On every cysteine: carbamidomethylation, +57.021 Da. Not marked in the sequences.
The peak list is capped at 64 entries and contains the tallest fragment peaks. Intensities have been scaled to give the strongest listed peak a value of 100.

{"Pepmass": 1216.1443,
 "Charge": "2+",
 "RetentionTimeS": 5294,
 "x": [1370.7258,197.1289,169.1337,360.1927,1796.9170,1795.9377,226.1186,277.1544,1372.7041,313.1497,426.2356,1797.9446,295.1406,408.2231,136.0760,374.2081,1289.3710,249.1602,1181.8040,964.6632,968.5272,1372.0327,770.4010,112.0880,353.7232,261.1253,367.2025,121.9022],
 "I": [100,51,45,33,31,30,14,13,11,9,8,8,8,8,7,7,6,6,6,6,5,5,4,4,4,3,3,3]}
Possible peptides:
#1 IYPVYPQSLPFSAFEGFLVTR - 90%
Error: +4.8 ppm
Matched intensity: 86%
From protein: Flagellar filament outer layer protein (HMPREF9195_02104, A0AA87TE87)
Position in protein: 243-263
Measured neutral mass: 2430.274 Da
Explained peaks:
y8	968.53
y12	1370.73
y16	1795.94
b2	277.15
b3	374.21
b16	1796.92
a2	249.16
int(PV-CO)	169.13
int(PV)	197.13
int(PQ)	226.12
int(YP)	261.13
int(PQS-H2O)	295.14
int(PQS)	313.15
int(YPV)	360.19
int(PQSL)	426.24
imm R-NH3	112.09
imm Y	136.08

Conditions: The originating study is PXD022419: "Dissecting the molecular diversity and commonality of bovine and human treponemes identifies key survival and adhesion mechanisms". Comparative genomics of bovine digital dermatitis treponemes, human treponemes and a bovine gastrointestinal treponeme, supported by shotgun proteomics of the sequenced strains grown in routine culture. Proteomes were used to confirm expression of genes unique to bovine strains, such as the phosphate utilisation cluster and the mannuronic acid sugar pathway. Sample details: material: cell pellet. The digesting enzyme was trypsin. MS instrument: Q Exactive.